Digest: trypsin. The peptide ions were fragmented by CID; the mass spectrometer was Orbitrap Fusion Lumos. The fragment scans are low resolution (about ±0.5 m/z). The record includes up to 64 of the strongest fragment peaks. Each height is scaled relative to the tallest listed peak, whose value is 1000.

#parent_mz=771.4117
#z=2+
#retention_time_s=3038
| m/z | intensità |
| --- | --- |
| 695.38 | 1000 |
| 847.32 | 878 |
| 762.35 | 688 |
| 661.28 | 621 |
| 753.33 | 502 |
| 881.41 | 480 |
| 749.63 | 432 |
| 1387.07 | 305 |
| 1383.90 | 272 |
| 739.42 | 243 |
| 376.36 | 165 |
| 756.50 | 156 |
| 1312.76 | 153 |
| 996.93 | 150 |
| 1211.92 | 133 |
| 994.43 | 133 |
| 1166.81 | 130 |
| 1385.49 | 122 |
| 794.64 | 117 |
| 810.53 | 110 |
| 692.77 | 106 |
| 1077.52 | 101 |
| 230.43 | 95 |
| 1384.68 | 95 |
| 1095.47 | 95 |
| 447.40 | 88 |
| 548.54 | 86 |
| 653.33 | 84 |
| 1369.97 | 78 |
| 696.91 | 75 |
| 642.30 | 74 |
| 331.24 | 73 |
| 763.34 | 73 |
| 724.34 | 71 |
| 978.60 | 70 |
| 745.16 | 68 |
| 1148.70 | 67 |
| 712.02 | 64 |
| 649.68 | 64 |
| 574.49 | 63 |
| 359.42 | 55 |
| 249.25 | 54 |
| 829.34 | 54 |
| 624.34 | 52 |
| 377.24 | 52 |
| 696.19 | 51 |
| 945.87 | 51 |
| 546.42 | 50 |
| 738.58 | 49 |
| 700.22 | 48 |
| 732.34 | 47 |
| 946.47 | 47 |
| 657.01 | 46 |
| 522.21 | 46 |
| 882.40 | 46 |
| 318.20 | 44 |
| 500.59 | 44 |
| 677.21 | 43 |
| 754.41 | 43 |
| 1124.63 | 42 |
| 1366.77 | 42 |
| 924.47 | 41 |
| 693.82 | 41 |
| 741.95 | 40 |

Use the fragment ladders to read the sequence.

Precursor neutral mass is 1540.809 Da (m/z 771.4117, charge state 2+).

The y-ion series, read from the C-terminus, with a start of 19.018 (water plus a proton):
y1 376.36: +357.34 = K(+229.16)
y2 447.40: +71.04 = A
y3 548.54: +101.14 = T
y4 695.38: +146.84 = F
y5 810.53: +115.15 = D
y6 881.41: +70.88 = A
y8 1124.63: +243.22 = tentatively D + Q, or E + N, or G + W, or R + S, order unknown
How far from the last y ion to MH+? 417.19 = tentatively G + M, or S + T, after taking off the terminal +229.16, order unknown

The b ions, taken from the N-terminus, build up from a proton (1.007):
b1 331.24: +330.23 = T with the terminal +229.16
b3 546.42: +215.18 = tentatively N + T, or Q + S, order unknown
b4 661.28: +114.86 = D
b5 732.34: +71.06 = A
b6 847.32: +114.98 = D
b7 994.43: +147.11 = F
b8 1095.47: +101.04 = T
Step from the final b ion to the whole peptide (MH+ - H2O): 428.34 = tentatively A + K(+229.16), order unknown

The complement of y 1124.63 lies 86.95 from b 331.24: S
The complement of y 1124.63 lies 128.23 from b 546.42: Q

(tmt)-TSQDADFTAK(tmt) is the matched peptide, and its calculated mass is 1540.814 Da.

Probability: 99%
Peak assignments:
ion	m/z
y1+	376.36
y2+	447.40
y3+	548.54
y4+	695.38
y5+	810.53
y6+	881.41
y8+	1124.63
b1+	331.24
b3+	546.42
b4+	661.28
b5+	732.34
b6+	847.32
b7+	994.43
b8+	1095.47
y7-H2O+	978.60
b6-H2O+	829.34
b8-H2O+	1077.52
b9-H2O+	1148.70
prec-H2O++	762.35
y1+ 13C	377.24
y4+ 13C	696.19
y6+ 13C	882.40